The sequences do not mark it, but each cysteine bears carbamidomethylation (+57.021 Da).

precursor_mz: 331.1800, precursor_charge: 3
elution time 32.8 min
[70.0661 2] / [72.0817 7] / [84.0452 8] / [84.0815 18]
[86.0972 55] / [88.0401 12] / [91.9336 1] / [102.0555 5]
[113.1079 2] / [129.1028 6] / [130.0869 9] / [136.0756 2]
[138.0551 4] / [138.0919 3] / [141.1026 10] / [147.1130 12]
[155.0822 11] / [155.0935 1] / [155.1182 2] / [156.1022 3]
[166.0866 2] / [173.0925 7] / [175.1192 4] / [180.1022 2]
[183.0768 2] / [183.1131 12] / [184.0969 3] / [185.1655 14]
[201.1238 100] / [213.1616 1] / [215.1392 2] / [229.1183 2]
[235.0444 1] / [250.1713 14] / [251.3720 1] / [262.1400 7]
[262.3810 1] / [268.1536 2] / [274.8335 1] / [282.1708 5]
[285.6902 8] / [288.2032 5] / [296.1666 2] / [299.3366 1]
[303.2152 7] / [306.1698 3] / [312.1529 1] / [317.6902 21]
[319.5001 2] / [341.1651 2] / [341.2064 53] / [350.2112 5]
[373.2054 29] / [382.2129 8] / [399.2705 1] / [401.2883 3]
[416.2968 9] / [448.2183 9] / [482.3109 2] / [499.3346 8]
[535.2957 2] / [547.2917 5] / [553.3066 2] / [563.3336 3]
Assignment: DLEAM(+15.99)LRK (near certain)
Modifications: oxidation on M5 | Molecular formula: C41H74N12O14S | Monoisotopic mass: 990.5168 Da | Mass error: +1.4 ppm | Intensity explained: 63% | Bond coverage: 6 of 7 | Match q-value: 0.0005 | Source protein: ATP synthase subunit alpha (atpA, P55987)
Peak identities:
[70.0661 2] [n/a] / [72.0817 7] [n/a] / [84.0452 8] [immonium E-H2O] / [84.0815 18] [immonium K-NH3]
[86.0972 55] [immonium L/I] / [88.0401 12] [a1] / [91.9336 1] [n/a] / [102.0555 5] [immonium E]
[113.1079 2] [n/a] / [129.1028 6] [y1-H2O] / [130.0869 9] [y1-NH3] / [136.0756 2] [n/a]
[138.0551 4] [n/a] / [138.0919 3] [n/a] / [141.1026 10] [n/a] / [147.1130 12] [y1]
[155.0822 11] [n/a] / [155.0935 1] [n/a] / [155.1182 2] [n/a] / [156.1022 3] [n/a]
[166.0866 2] [n/a] / [173.0925 7] [n/a] / [175.1192 4] [n/a] / [180.1022 2] [n/a]
[183.0768 2] [n/a] / [183.1131 12] [n/a] / [184.0969 3] [n/a] / [185.1655 14] [n/a]
[201.1238 100] [a2] / [213.1616 1] [n/a] / [215.1392 2] [n/a] / [229.1183 2] [b2]
[235.0444 1] [n/a] / [250.1713 14] [y4-CH4SO++] / [251.3720 1] [n/a] / [262.1400 7] [n/a]
[262.3810 1] [n/a] / [268.1536 2] [n/a] / [274.8335 1] [n/a] / [282.1708 5] [y4++]
[285.6902 8] [y5-CH4SO++] / [288.2032 5] [n/a] / [296.1666 2] [n/a] / [299.3366 1] [n/a]
[303.2152 7] [y2] / [306.1698 3] [n/a] / [312.1529 1] [n/a] / [317.6902 21] [y5++]
[319.5001 2] [n/a] / [341.1651 2] [n/a] / [341.2064 53] [n/a] / [350.2112 5] [y6-CH4SO++]
[373.2054 29] [y6-H2O++] / [382.2129 8] [y6++] / [399.2705 1] [y3-NH3] / [401.2883 3] [n/a]
[416.2968 9] [y3] / [448.2183 9] [n/a] / [482.3109 2] [n/a] / [499.3346 8] [y4-CH4SO]
[535.2957 2] [n/a] / [547.2917 5] [n/a] / [553.3066 2] [n/a] / [563.3336 3] [y4]

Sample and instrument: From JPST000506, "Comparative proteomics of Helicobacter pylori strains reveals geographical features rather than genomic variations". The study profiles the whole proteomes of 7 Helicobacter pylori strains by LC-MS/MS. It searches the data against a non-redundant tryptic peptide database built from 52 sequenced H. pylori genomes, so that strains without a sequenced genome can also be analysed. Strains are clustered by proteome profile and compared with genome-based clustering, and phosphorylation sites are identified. Proteolysis was carried out with trypsin.